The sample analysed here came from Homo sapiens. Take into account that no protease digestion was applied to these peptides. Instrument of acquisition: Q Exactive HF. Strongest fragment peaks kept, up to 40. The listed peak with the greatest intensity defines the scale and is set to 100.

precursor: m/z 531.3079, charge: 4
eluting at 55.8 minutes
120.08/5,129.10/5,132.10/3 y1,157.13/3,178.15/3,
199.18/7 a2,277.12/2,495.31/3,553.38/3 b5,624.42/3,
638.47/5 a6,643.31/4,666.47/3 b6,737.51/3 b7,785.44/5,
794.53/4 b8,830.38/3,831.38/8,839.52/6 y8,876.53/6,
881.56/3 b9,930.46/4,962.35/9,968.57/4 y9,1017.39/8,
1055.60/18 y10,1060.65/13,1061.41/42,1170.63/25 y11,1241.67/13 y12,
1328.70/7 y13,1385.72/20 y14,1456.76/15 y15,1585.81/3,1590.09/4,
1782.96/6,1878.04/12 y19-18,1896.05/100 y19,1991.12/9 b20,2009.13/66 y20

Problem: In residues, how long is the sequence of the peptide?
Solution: It has 21 residues.

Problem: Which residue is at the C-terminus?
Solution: Leucine or isoleucine, symbol L/I.

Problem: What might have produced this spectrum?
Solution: LLGRILAGSADSEGVAAPRRL - 99%

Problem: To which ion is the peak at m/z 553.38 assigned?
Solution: The ion b5 gives the peak at m/z 553.38; it corresponds to the first 5 residues (LLGRI), charge 1+.

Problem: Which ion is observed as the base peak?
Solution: m/z 1896.05 represents y19, namely the last 19 residues (GRILAGSADSEGVAAPRRL), charge 1+.

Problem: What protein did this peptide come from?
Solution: ProSAAS (PCSK1N, Q9UHG2), residues 198 to 218.

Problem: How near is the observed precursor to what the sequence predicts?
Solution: Error +0.3 ppm vs. calculated m/z 531.3077.